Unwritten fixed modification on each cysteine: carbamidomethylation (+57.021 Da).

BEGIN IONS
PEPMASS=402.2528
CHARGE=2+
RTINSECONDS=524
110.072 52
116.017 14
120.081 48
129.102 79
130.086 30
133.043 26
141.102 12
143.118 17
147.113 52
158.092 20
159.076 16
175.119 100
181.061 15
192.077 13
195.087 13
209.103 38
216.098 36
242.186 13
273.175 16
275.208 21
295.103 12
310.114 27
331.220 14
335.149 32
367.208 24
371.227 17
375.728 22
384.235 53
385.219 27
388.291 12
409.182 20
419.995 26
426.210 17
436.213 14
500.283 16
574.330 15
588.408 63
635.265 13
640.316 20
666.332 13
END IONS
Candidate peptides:
1. SQSLIKK, good, 95%
Mods: none | Chemical formula: C35H66N10O11 | Precursor mass error: -0.3 ppm | Bonds covered: 4 of 6 | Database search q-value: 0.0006 | Order not shown by the fragments: S1-Q2, S3-L4
What each peak is: 129.102 [y1-H2O] | 130.086 [y1-NH3] | 147.113 [y1] | 216.098 [b2] | 275.208 [y2] | 388.291 [y3] | 588.408 [y5]

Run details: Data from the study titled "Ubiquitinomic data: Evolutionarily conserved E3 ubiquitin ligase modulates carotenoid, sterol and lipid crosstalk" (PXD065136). Sample organism: Phaffia rhodozyma. Sample details: strain: CBS 6938; material: cells; time: 12 h culture; extract: K-ε-GG ubiquitin remnant peptide enrichment. The enzyme used for digestion was trypsin. The fragmentation method was HCD, and the measurements were made on Q Exactive HF-X.